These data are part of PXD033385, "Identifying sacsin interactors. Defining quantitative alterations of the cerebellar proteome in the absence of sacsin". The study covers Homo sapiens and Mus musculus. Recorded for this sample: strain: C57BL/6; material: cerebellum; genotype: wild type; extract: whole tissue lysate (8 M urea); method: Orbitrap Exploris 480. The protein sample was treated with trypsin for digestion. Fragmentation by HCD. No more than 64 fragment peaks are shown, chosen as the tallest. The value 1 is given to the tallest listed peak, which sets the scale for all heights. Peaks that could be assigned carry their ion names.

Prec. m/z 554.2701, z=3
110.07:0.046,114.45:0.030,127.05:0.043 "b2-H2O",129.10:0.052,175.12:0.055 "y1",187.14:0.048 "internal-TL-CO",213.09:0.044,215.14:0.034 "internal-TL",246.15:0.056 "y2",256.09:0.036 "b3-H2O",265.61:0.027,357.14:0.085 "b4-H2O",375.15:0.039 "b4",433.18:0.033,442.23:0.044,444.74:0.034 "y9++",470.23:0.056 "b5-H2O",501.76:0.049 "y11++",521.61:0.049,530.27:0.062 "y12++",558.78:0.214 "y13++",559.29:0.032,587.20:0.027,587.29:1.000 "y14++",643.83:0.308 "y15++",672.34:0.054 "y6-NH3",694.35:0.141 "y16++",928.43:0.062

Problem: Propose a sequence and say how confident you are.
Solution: {"GSETLGGGGGGAAGTREAR": "very strong, 99%"}

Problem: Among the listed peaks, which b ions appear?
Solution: b4.

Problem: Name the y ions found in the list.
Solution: y1, y2, y9, y11, y12, y13, y14, y15 and y16.